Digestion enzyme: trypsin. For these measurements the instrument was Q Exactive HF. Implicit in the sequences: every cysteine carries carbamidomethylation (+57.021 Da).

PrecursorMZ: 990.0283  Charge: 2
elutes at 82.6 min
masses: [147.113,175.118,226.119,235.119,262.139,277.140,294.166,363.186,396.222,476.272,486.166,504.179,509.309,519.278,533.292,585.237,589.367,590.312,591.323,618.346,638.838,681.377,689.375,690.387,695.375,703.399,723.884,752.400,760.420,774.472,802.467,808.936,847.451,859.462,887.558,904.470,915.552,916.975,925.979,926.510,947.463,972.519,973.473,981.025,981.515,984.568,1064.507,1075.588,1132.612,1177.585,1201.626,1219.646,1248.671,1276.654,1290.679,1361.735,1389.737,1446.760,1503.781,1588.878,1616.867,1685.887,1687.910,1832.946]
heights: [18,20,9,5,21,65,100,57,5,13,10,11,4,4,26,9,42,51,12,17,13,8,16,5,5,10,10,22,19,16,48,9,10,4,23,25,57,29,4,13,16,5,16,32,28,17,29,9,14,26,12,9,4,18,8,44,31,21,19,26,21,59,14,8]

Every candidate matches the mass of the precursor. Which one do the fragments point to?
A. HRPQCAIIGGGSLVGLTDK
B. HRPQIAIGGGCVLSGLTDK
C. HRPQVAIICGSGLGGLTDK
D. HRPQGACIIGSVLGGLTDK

It is C, HRPQVAIICGSGLGGLTDK. Matched b and y ions per candidate: 17 for A, 20 for B, 36 for C and 25 for D.

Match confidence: secure, 99%
Fragment matches: y1 (147.113), y2 (262.139), y3 (363.186), y4 (476.272), y5 (533.292), y6 (590.312), y7 (703.399), y8 (760.420), y9 (847.451), y10 (904.470), y11 (1064.507), y12 (1177.585), y13 (1290.679), y17 (1685.887), b2 (294.166), b4 (519.278), b5 (618.346), b6 (689.375), b7 (802.467), b8 (915.552), b9 (1075.588), b10 (1132.612), b11 (1219.646), b12 (1276.654), b12^2 (638.838), b13 (1389.737), b13^2 (695.375), b14 (1446.760), b14^2 (723.884), b15 (1503.781), b15^2 (752.400), b16 (1616.867), b16^2 (808.936), b17^2 (859.462), b18 (1832.946), b18^2 (916.975), b2-NH3 (277.140), b11-H2O (1201.626), a7 (774.472), a8 (887.558), a16 (1588.878), precursor-H2O^2 (981.025), precursor-NH3^2 (981.515), internal PQ (226.119), internal PQVA (396.222), internal PQVAI (509.309)